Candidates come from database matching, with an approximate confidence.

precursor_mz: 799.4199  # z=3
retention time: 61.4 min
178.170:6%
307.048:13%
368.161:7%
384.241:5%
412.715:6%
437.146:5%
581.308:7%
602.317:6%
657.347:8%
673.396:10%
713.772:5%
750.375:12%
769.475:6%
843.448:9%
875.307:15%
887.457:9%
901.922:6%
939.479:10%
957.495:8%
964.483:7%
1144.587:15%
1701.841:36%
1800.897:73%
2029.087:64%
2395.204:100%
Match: (+42.01)-TSHPVFIDLSLDEQVQELRK
Reliability: strong, 90%
Monoisotopic mass: 2395.2383 Da
Bond coverage: 5 of 19
Species: Drosophila melanogaster
Stretches of unproven order: T1-H3, P4-F6, D8-L11, D12-V15, Q16-K20
Peak annotations: 673.396 (y5), 1144.587 (y9), 843.448 (y14²⁺), 2029.087 (y17), 412.715 (b7²⁺)

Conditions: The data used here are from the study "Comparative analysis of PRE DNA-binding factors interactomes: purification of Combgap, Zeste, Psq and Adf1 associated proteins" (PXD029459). The specimen is from Drosophila melanogaster. Affinity purification coupled to mass spectrometry was used to identify proteins associated with four Polycomb Response Element DNA-binding factors (Combgap, Psq, Zeste and Adf1) in Drosophila. Nuclear extracts from S2 cells were immunoprecipitated with polyclonal antibodies against each factor or with non-immune rabbit IgG as a control, each in triplicate. Sample conditions: strain: S2 cells; material: nuclear extract; extract: immunoprecipitation eluate. Proteins were proteolysed with trypsin. The experiment used Orbitrap Fusion Lumos as its mass spectrometer.